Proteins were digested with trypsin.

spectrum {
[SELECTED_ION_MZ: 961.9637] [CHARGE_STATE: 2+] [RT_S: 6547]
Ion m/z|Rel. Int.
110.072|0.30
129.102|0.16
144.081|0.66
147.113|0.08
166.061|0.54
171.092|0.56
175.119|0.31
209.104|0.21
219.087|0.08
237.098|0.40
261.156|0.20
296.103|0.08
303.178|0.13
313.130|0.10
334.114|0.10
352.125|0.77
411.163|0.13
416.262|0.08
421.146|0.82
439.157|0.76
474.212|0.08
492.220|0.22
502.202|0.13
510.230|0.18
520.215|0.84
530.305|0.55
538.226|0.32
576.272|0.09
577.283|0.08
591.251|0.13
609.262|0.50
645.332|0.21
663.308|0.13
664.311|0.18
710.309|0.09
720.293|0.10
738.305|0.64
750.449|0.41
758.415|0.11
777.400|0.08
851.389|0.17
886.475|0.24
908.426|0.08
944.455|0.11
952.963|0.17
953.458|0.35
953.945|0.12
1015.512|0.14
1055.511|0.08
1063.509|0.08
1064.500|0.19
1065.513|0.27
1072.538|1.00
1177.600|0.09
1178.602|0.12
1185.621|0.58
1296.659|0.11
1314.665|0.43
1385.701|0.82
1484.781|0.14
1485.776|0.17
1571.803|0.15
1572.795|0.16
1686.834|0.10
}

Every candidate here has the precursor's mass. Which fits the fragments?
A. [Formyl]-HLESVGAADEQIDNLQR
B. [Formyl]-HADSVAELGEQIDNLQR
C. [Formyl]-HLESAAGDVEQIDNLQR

The answer is B, [Formyl]-HADSVAELGEQIDNLQR.

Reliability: 90%
Fragment assignments: imm(H) 110.07, b1 166.06, y1 175.12, a2 209.10, b2-H2O 219.09, b2 237.10, y2 303.18, b3-H2O 334.11, b3 352.13, a4 411.16, y3 416.26, b4-H2O 421.15, b4 439.16, b10-H2O^2 510.23, b5-H2O 520.22, y4 530.31, b5 538.23, b6-H2O 591.25, b6 609.26, y5 645.33, a7 710.31, b7-H2O 720.29, b7 738.31, y6 758.42, y14-H2O^2 777.40, b8 851.39, y7 886.48, precursor-H2O^2 952.96, precursor-NH3^2 953.46, y8 1015.51, y9-NH3 1055.51, y9 1072.54, y10 1185.62, y11-H2O 1296.66, y11 1314.67, y12 1385.70, y13 1484.78, y13+i 1485.78, y14 1571.80, y14+i 1572.80, y15 1686.83